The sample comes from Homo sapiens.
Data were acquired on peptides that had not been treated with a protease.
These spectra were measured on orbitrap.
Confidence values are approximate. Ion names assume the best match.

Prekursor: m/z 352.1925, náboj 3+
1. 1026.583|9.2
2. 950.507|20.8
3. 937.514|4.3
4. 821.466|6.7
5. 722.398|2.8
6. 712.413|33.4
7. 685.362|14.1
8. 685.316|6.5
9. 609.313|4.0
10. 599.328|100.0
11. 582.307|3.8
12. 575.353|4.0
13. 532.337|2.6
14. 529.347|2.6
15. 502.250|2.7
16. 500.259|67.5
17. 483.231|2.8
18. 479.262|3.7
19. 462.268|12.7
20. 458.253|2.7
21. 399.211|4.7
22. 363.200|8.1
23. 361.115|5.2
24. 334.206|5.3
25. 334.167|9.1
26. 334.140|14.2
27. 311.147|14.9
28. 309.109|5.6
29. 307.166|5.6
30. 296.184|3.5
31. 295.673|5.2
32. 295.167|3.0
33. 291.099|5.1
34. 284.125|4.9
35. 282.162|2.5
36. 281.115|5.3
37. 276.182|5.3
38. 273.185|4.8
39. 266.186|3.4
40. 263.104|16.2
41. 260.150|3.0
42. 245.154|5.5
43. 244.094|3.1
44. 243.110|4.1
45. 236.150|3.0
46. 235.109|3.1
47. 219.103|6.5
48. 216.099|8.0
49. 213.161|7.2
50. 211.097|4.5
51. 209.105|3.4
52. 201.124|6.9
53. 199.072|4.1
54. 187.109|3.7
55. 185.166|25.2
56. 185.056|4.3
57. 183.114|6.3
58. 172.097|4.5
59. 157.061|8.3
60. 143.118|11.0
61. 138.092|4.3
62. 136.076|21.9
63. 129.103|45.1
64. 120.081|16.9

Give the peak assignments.
216.10 (a(2)+); 243.11 (y(2)+); 244.09 (b(2)+); 399.21 (y(3)+); 483.23 (y(4)-NH3+); 500.26 (y(4)+); 582.31 (y(5)-NH3+); 599.33 (y(5)+); 712.41 (y(6)+)

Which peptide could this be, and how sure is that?
NEVIVTRSH
P(correct): 99%
Runners-up: none in contention

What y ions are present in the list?
y2, y3, y4, y5 and y6.